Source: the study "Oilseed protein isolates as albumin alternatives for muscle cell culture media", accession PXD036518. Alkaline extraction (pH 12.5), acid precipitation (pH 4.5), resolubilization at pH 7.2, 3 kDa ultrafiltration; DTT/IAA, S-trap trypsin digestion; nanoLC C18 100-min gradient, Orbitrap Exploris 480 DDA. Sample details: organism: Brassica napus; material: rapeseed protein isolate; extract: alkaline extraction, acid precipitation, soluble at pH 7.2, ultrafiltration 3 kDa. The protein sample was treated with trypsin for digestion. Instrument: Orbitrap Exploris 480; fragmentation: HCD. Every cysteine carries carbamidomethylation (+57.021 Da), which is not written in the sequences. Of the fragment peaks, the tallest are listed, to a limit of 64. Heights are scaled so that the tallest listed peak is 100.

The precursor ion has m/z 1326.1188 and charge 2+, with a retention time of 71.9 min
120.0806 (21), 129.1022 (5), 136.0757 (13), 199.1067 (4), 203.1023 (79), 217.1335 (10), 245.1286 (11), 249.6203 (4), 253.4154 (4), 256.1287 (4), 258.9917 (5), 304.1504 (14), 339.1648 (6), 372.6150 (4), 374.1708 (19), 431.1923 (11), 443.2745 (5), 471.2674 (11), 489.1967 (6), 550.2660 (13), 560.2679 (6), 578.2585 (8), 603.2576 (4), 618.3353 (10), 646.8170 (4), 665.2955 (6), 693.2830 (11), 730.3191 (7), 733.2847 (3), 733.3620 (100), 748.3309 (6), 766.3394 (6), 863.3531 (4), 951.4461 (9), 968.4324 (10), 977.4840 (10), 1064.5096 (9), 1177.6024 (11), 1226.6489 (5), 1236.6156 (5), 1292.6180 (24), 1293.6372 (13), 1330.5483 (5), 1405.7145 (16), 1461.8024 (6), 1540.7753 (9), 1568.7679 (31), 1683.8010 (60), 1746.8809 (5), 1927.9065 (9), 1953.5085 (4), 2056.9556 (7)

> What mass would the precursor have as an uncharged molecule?
The value is 2650.223 Da, the product of (m/z − 1.00728) and 2.

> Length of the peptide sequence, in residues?
Its length is 23 residues.

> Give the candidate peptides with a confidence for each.
RTNVFDPFSLDLYDPFEGFSTPS [99%]

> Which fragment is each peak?
Imm-F at 120.0806; Imm-Y at 136.0757; internal TP at 199.1067; y(2) at 203.1023; internal PF-28 at 217.1335; internal PF at 245.1286; y(3) at 304.1504; internal PFE at 374.1708; internal PFEG at 431.1923; a(4) at 443.2745; b(4) at 471.2674; internal DPFE at 489.1967; internal PFSLD at 560.2679; internal PFEGF at 578.2585; b(5) at 618.3353; b(11)^2+ at 646.8170; internal PFEGFS at 665.2955; b(6) at 733.3620; y(9) at 968.4324; b(8) at 977.4840; b(9) at 1064.5096; b(10) at 1177.6024; b(11) at 1292.6180; b(12) at 1405.7145; a(13) at 1540.7753; b(13) at 1568.7679; b(14) at 1683.8010; b(16) at 1927.9065; b(17) at 2056.9556

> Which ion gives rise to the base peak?
m/z 733.3620: b(6), the first 6 residues (RTNVFD), charge 1+.

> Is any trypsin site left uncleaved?
missed=1; after R1.

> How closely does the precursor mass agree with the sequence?
By calculation the m/z is 1326.1187, which means an error of +0.1 ppm.